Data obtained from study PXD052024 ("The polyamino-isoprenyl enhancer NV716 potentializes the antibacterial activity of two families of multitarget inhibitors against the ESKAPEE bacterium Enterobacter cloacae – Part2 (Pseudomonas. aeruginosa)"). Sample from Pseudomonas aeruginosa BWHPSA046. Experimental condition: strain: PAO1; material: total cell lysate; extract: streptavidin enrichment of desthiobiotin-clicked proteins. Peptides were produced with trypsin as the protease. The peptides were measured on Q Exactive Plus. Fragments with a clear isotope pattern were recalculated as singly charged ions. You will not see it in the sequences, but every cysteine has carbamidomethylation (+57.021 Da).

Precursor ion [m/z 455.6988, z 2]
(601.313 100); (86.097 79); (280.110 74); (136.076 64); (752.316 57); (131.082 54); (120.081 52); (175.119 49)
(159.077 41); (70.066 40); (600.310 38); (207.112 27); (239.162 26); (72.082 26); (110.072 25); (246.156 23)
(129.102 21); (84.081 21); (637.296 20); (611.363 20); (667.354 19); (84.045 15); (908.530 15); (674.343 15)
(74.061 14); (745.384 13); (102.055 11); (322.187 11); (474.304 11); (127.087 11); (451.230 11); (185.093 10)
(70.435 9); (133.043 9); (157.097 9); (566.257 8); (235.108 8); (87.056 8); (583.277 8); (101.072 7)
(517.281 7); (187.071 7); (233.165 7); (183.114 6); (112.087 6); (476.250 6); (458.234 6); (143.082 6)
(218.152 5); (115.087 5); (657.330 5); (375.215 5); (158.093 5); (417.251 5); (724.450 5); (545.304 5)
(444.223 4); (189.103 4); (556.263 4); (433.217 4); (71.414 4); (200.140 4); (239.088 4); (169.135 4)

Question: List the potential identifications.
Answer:
#1 SADADEFR (99%)

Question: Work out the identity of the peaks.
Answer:
84.045 → immonium E-H2O
102.055 → immonium E
112.087 → immonium R-NH3
120.081 → immonium F
131.082 → a2
158.093 → y1-NH3
159.077 → b2
175.119 → y1
322.187 → y2
433.217 → y3-H2O
451.230 → y3
566.257 → y4
637.296 → y5
752.316 → y6

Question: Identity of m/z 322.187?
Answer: The ion at m/z 322.187 is y2, corresponding to the last 2 residues (FR), charge 1+.

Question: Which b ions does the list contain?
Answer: b2.